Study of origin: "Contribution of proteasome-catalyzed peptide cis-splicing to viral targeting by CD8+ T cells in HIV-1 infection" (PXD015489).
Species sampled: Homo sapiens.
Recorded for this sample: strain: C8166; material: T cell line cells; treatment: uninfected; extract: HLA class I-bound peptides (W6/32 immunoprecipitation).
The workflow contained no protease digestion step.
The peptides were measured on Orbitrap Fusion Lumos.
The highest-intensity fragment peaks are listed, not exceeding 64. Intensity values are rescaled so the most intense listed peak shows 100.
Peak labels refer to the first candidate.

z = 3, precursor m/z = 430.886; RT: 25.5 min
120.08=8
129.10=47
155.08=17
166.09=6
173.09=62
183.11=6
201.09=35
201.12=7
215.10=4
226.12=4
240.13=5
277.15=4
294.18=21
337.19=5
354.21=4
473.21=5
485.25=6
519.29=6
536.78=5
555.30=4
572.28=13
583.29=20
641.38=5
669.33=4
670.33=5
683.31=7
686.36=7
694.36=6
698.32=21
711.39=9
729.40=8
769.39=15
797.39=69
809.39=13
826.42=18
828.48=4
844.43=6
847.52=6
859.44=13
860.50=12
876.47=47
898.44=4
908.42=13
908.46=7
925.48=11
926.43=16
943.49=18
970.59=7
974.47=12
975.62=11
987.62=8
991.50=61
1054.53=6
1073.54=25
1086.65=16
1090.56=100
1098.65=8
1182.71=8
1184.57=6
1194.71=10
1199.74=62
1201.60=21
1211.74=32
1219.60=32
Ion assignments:
immonium F	120.08
y1+	166.09
a2+	173.09
b2+	201.09
int(VD)	215.10
int(PQ)	226.12
y2-NH3+	277.15
y2+	294.18
int(PQK)	354.21
int(DNRS)	473.21
int(VDNR)	485.25
y4+	519.29
y9-H2O++	536.78
y7-NH3+	859.44
y7+	876.47
y8-NH3+	974.47
y8+	991.50
y9-NH3+	1073.54
y9+	1090.56
y10-H2O+	1201.60
y10+	1219.60
Sequences that fit:
1. AEVDNRSPQKF (very strong, 99%)
PTMs: none; Explained intensity: 45%; Bonds covered: 7 of 10; Protein: ORC ubiquitin ligase 1 (OBI1, Q5W0B1); Protein positions: 204-214; Neutral mass: 1289.636 Da